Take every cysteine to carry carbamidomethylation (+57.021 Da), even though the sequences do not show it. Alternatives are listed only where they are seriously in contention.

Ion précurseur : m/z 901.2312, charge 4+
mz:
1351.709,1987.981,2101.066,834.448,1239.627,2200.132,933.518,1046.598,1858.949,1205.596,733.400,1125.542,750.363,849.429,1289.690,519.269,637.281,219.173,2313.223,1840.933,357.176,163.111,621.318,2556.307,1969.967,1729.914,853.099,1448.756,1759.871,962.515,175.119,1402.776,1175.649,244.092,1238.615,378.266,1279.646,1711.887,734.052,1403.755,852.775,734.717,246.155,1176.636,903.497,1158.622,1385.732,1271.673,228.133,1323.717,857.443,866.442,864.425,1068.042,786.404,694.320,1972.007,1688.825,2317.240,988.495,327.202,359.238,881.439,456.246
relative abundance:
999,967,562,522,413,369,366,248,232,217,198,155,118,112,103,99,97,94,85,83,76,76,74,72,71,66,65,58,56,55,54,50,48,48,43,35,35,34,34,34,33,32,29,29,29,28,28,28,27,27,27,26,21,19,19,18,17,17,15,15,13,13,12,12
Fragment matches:
175.119	y1 +R
246.155	y2 +A
359.238	y3 +L
519.269	y4 +C
733.400	y6 +LT
834.448	y7 +T
933.518	y8 +V
1046.598	y9 +L
1175.649	y10 +E
1289.690	y11 +N
1402.776	y12 +L
988.495	b9
1125.542	b10 +H
1238.615	b11 +L
1351.709	b12 +L
1448.756	b13 +P
1729.914	b16 +PPS
2200.132	b20
734.052	b20+++
2313.223	b21 +L
2556.307	b23 +NE
852.775	b23+++
1158.622	y10-NH3
1271.673	y11-H2O
1385.732	y12-NH3
1711.887	b16-H2O
1323.717	a12
228.133	internal-LN
244.092	internal-NE
357.176	internal-LNE
456.246	internal-NELV
Possible identities: {"SGNTFRPEVHLLPPPSE(me)E(me)LALNELVTLTCLAR": 0.50}

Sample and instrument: The sample material stems from Homo sapiens. Digestion: trypsin. The experiment used Q Exactive as its mass spectrometer.